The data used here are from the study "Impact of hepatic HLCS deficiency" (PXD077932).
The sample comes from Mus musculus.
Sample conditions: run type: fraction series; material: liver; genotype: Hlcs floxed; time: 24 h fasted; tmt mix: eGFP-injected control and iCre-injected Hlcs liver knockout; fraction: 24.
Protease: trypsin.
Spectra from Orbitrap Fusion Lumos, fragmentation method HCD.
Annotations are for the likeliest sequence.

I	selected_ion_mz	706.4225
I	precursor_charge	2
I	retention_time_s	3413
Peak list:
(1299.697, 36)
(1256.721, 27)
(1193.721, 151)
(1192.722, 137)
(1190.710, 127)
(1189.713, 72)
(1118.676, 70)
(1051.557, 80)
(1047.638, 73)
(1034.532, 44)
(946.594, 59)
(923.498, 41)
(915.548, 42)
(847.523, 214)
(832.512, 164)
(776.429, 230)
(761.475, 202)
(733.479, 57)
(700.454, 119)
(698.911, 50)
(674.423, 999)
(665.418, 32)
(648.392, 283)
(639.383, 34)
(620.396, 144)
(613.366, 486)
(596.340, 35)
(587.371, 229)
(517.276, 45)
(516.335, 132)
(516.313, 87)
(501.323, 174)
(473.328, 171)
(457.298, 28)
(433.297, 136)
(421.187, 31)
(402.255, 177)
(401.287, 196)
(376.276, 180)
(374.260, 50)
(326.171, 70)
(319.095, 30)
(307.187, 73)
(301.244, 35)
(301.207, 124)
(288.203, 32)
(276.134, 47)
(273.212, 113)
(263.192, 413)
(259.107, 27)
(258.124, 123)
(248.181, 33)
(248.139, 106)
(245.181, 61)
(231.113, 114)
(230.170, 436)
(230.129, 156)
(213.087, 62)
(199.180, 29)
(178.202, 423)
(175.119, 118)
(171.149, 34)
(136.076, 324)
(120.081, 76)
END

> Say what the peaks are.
[(120.08, "imm(F)"), (230.17, "intact tag"), (273.21, "a(1)"), (301.21, "b(1)"), (374.26, "a(2)"), (376.28, "y(1)"), (402.26, "b(2)"), (433.30, "y(2)"), (473.33, "a(3)"), (501.32, "b(3)"), (516.34, "y(3)-CH4SO"), (587.37, "y(4)-CH4SO"), (620.40, "a(4)"), (648.39, "b(4)"), (674.42, "prec-CH4SO(2+)"), (700.45, "y(5)-CH4SO"), (733.48, "a(5)"), (761.48, "b(5)"), (832.51, "b(6)"), (847.52, "y(6)-CH4SO"), (915.55, "b(7)-CH4SO"), (946.59, "y(7)-CH4SO"), (1047.64, "y(8)-CH4SO")]

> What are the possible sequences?
- [TMT6plex]-ATVFLAM[Oxidation]GK[TMT6plex] 0.99

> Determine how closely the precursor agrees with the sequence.
Compared with the calculated m/z (706.4228), the error amounts to -0.4 ppm.

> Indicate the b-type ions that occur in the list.
b1, b2, b3, b4, b5 and b6.

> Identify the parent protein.
DnaJ homolog subfamily C member 3 (Dnajc3, Q91YW3), residues 78 to 86.